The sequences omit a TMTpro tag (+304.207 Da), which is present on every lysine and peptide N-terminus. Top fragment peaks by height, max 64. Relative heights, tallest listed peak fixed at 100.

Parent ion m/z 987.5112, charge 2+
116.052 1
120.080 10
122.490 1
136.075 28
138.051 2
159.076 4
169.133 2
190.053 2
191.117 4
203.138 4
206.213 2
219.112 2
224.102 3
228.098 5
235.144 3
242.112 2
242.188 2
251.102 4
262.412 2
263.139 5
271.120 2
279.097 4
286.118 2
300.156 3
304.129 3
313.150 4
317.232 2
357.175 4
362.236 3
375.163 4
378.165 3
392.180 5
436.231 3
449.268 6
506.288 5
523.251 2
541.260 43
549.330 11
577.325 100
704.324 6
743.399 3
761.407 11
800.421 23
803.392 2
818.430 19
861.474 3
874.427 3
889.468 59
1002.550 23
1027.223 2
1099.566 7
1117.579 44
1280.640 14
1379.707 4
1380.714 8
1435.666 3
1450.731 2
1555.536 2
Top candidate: GSGAPSGALDYVAFSSAL, probability 99%
PTMs: only the fixed ones
Calculated monoisotopic mass: 1973.0067 Da
Intensity explained: 88%
Bond coverage: 12 of 17
Protein: Alpha-actinin-3 (Actn3, O88990)
Protein's organism: Mus musculus
Measured neutral mass: 1973.008 Da
Residues the ladder does not order: P5-S6, A13-S16, A17-L18
Assignments: y2 (203.138), b1 (362.236), b2 (449.268), b3 (506.288), b4 (577.325), b6 (761.407), b7 (818.430), b8 (889.468), b9 (1002.550), b10 (1117.579), b11 (1280.640), b12 (1379.707), b6-H2O (743.399), b7-H2O (800.421), b10-H2O (1099.566), a4 (549.330), a8 (861.474), int(SA) (159.076), int(AF-CO) (191.117), int(AF) (219.112), int(PSG-H2O) (224.102), int(YV-CO) (235.144), int(PSG) (242.112), int(DY-CO) (251.102), int(YV) (263.139), int(DY) (279.097), int(ALD) (300.156), int(SGAP) (313.150), int(GALD) (357.175), int(DYV) (378.165), int(LDY) (392.180), int(PSGALD) (541.260), imm. F (120.080), imm. Y (136.075)

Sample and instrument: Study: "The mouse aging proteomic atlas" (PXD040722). The sample was taken from Mus musculus. Sample conditions: strain: C57BL/6J; genotype: wild type; mixed in run: ages 6, 15, 24 and 30 months. Enzymatic digestion was performed using trypsin. Mass spectrometer: Orbitrap Fusion Lumos.